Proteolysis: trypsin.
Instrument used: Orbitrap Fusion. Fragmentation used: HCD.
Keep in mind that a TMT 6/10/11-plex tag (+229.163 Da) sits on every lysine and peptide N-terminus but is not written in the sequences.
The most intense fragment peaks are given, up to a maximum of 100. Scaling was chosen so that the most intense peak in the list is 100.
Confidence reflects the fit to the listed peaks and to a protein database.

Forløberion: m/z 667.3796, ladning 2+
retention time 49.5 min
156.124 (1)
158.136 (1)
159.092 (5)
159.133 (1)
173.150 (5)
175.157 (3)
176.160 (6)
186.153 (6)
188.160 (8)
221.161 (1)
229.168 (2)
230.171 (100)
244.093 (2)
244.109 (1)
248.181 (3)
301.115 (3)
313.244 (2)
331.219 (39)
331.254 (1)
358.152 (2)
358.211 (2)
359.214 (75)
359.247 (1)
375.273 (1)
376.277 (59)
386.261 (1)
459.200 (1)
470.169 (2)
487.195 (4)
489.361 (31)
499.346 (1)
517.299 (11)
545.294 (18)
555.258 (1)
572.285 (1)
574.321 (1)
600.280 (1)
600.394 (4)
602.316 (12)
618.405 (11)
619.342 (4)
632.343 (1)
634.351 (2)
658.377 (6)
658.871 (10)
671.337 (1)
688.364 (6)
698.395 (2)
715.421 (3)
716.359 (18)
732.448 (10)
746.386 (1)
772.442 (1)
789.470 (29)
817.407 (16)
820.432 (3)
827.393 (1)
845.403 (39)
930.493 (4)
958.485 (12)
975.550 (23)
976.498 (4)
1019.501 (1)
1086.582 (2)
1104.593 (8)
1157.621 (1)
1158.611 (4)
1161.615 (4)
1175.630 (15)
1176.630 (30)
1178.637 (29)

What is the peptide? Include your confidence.
EWGNEIK
Estimated confidence: confident

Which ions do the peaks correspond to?
159.092 → Imm-W
230.171 → intact tag
244.093 → int(NE)
244.109 → int(WG)
301.115 → int(GNE)
331.219 → a1
358.152 → int(WGN)
358.211 → y4-NH3^2+
359.214 → b1
359.247 → y1-NH3
376.277 → y1
487.195 → int(WGNE)
489.361 → y2
517.299 → a2
545.294 → b2
574.321 → a3
600.394 → y3-H2O
602.316 → b3
618.405 → y3
658.377 → prec-H2O^2+
658.871 → prec-NH3^2+
688.364 → a4
715.421 → y4-NH3
716.359 → b4
732.448 → y4
772.442 → y5-NH3
789.470 → y5
817.407 → a5
827.393 → b5-H2O
845.403 → b5
930.493 → a6
958.485 → b6
975.550 → y6

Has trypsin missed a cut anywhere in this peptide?
Zero missed sites.